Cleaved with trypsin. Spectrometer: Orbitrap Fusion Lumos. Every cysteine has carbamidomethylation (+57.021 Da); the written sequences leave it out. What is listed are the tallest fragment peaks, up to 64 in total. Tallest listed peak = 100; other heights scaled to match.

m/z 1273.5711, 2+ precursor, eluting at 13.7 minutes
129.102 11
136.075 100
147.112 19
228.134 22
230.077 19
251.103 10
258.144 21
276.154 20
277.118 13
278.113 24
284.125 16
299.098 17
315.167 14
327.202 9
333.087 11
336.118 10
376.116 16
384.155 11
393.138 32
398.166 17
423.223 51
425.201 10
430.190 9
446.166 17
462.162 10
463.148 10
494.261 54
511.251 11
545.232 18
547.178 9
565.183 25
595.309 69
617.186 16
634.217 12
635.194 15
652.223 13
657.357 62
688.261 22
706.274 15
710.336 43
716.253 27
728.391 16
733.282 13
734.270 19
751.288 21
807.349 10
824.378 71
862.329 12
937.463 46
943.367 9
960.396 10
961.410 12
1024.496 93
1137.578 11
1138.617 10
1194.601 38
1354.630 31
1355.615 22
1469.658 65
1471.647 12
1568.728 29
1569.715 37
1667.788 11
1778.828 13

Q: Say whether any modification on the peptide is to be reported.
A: No reportable modification.

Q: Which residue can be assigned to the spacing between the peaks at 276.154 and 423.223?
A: The difference is 147.069, which corresponds to phenylalanine (F), residue mass 147.068.

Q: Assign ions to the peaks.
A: y1 +K 147.112; y2 +E 276.154; y3 +F 423.223; y4 +A 494.261; y5 +T 595.309; y6 +D 710.336; y7 +N 824.378; y8 +L 937.463; y9 +S 1024.496; y10 +L 1137.578; y11 +G 1194.601; y12 +C 1354.630; y13 +D 1469.658; y14 +V 1568.728; y15 +V 1667.788; b3 +GDY 336.118; b5 +ND 565.183; b6 +S 652.223; b7 +V 751.288; y1-H2O 129.102; y2-H2O 258.144; y7-NH3 807.349; y16-NH3 1778.828; b5-H2O 547.178; b6-NH3 635.194; b7-H2O 733.282; b7-NH3 734.270; b8-NH3 862.329; b9-H2O 960.396; int VQ 228.134; int ND 230.077; int FE 277.118; int YN 278.113; int SVQ 315.167; int VQV 327.202; int DCG 333.087; int DYN 393.138; int DSVQ 430.190; Imm-Y 136.075

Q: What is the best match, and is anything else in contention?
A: GDYNDSVQVVDCGLSLNDTAFEK (confident)

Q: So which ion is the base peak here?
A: That peak, m/z 136.075, is Imm-Y: the immonium ion of tyrosine.

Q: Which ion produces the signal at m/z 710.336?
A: m/z: 710.336 | Ion: y6 | Description: the last 6 residues (DTAFEK), charge 1+

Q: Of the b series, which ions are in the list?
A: b3, b5, b6 and b7.

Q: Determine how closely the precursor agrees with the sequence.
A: By calculation the m/z is 1273.5712, which means an error of -0.1 ppm.